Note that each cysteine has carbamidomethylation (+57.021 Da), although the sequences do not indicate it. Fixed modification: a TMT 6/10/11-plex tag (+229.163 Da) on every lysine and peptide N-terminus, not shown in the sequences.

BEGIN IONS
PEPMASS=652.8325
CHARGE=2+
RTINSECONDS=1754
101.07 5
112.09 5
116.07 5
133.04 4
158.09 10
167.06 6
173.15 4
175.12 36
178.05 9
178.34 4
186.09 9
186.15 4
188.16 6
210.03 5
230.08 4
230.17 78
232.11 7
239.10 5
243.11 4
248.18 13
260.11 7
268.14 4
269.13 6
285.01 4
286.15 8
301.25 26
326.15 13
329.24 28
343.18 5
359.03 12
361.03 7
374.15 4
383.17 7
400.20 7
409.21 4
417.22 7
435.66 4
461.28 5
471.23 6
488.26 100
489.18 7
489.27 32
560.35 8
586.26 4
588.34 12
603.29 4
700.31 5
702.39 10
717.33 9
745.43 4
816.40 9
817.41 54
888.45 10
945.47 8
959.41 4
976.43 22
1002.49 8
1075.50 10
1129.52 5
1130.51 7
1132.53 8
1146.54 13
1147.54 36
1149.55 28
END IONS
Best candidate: VCVNDAGGQR (0.99)
Modifications: only the fixed ones | Calculated mass: 1303.6506 Da | Matched intensity: 71% | Bond coverage: 9 of 9 | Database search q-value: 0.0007
Interpreted peaks: imm Q = 101.07 | imm R-17 = 112.09 | imm C(cam) = 133.04 | y1-17 = 158.09 | y1 = 175.12 | internal GQ = 186.09 | internal ND = 230.08 | intact tag = 230.17 | internal CV-28 = 232.11 | internal GGQ = 243.11 | internal CV = 260.11 | y2-17 = 286.15 | a1 = 301.25 | b1 = 329.24 | y3-17 = 343.18 | internal CVN = 374.15 | y4-17 = 400.20 | y4 = 417.22 | a2 = 461.28 | y5-17 = 471.23 | y5 = 488.26 | internal CVND = 489.18 | b2 = 489.27 | a3 = 560.35 | y6-17 = 586.26 | b3 = 588.34 | y6 = 603.29 | y7-17 = 700.31 | b4 = 702.39 | y7 = 717.33 | y8 = 816.40 | b5 = 817.41 | b6 = 888.45 | b7 = 945.47 | y9-17 = 959.41 | y9 = 976.43 | b8 = 1002.49

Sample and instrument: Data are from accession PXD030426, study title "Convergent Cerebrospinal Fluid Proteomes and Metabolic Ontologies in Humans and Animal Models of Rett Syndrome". The study covers Homo sapiens and Rattus norvegicus. The study compares proteomes of wild type and Mecp2 knockout rat cortex, hippocampus and cerebrospinal fluid at postnatal day 25, cerebrospinal fluid of Rett syndrome patients before and after recombinant IGF-1 treatment, and LUHMES neurons carrying Mecp2 knockout or disease-associated point mutations. Tissue and cell samples were TMT-labelled; cerebrospinal fluid was measured label-free. Only two TMT pooled runs are deposited here. Digested with trypsin. Mass spectrometer: Orbitrap Fusion Lumos. Fragmentation method: HCD.